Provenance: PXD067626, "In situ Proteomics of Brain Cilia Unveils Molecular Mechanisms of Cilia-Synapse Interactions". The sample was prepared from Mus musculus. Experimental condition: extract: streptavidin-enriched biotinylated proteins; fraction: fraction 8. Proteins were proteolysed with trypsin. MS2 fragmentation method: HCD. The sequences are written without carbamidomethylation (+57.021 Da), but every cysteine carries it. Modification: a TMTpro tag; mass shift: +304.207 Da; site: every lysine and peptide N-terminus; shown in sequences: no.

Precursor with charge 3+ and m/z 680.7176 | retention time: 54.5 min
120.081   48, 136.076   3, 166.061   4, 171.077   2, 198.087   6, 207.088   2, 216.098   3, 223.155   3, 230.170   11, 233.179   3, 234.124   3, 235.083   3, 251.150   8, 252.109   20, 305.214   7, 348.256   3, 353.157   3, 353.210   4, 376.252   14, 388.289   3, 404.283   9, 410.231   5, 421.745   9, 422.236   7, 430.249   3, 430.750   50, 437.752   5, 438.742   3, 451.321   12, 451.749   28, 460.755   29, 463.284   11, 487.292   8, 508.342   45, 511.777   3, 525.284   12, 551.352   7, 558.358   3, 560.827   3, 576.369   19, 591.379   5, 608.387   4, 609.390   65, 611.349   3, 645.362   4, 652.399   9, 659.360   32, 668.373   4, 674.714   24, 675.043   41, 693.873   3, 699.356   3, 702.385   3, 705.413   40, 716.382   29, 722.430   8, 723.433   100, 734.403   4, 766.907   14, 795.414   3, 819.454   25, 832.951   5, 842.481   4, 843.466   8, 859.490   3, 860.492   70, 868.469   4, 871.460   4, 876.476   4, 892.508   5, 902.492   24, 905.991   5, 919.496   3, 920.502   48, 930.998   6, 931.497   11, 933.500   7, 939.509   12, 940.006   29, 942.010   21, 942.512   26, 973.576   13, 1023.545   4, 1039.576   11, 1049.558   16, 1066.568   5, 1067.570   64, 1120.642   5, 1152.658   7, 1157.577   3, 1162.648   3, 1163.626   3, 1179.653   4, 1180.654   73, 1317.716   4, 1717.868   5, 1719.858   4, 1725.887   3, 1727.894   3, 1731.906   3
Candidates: {"ASLENTFIHNTGK": 0.99}
Mods: only the fixed ones
Formula: C78[13C]14H148N20[15N]4O27
Error: +0.6 ppm
Matched intensity: 75%
Bonds covered: 12 of 12
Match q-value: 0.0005
Protein: Receptor-type tyrosine-protein phosphatase zeta (Ptprz1, B9EKR1)
Location: 88-100
Order not fixed by the main ion series: none
Assignments: imm. F = 120.081, int(NT-H2O) = 198.087, int(NT) = 216.098, int(IH-CO) = 223.155, int(IH) = 251.150, int(HN) = 252.109, cleaved tag = 305.214, a1 = 348.256, int(HNT) = 353.157, b1 = 376.252, y5-H2O²⁺ = 421.745, y5-NH3²⁺ = 422.236, y5²⁺ = 430.750, y1 = 451.321, b2 = 463.284, y6²⁺ = 487.292, y2 = 508.342, b3-H2O = 558.358, y7²⁺ = 560.827, b3 = 576.369, y3-H2O = 591.379, y3 = 609.390, y8²⁺ = 611.349, b9²⁺ = 659.360, y9²⁺ = 668.373, p-H2O³⁺ = 674.714, p-NH3³⁺ = 675.043, b4 = 705.413, b10²⁺ = 716.382, y4 = 723.433, b11²⁺ = 766.907, b12²⁺ = 795.414, b5 = 819.454, y12²⁺ = 832.951, y5-H2O = 842.481, y5-NH3 = 843.466, y5 = 860.492, a6 = 892.508, b6-H2O = 902.492, b6 = 920.502, y6 = 973.576, a7 = 1039.576, b7-H2O = 1049.558, b7 = 1067.570, y7 = 1120.642, a8 = 1152.658, b8-H2O = 1162.648, b8-NH3 = 1163.626, b8 = 1180.654, b9 = 1317.716